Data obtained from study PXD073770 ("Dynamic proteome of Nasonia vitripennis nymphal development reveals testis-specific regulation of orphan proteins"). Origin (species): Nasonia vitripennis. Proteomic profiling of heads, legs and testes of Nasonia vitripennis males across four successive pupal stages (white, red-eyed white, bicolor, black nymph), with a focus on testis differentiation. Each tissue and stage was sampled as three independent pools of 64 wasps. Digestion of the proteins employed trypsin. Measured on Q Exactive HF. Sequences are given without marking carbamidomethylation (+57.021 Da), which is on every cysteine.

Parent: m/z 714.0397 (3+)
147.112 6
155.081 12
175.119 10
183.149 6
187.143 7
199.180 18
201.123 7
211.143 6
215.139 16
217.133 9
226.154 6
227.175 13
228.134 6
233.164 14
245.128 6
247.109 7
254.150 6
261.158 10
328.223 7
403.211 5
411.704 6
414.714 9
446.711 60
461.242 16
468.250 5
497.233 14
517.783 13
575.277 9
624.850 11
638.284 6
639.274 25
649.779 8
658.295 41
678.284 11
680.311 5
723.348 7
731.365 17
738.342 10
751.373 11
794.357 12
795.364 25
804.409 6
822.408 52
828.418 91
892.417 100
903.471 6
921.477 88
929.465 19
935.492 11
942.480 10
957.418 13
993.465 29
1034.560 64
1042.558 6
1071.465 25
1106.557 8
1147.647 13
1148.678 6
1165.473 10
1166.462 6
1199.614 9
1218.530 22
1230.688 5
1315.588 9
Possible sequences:
- VGTQHDLAVLITPGVTESM(ox)R - 99%
Mods: oxidation on M19 | Molecular formula: C91H154N26O31S | Theoretical neutral mass: 2139.0994 Da | Mass error: -1.0 ppm | Share of listed intensity explained: 72% | Precursor neutral mass: 2139.097 Da | Order not fixed by the main ion series: V1-D6, T16-M19
Peak annotations: 155.081 PG internal; 175.119 y1; 187.143 IT-CO internal; 199.180 LI-CO internal; 201.123 VT internal; 215.139 IT internal; 227.175 LI internal; 254.150 PGV internal; 328.223 LIT internal; 411.704 b8^2; 414.714 y8-CH4SO^2; 446.711 y8^2; 461.242 b9^2; 497.233 y9^2; 517.783 b10^2; 575.277 y5-CH4SO; 624.850 b12^2; 638.284 b6; 639.274 y5; 731.365 y7-CH4SO; 738.342 y6; 751.373 b7; 795.364 y7; 822.408 b8; 828.418 y8-CH4SO; 892.417 y8; 903.471 b9-H2O; 921.477 b9; 929.465 y9-CH4SO; 993.465 y9; 1034.560 b10; 1106.557 y10; 1147.647 b11; 1230.688 b12-H2O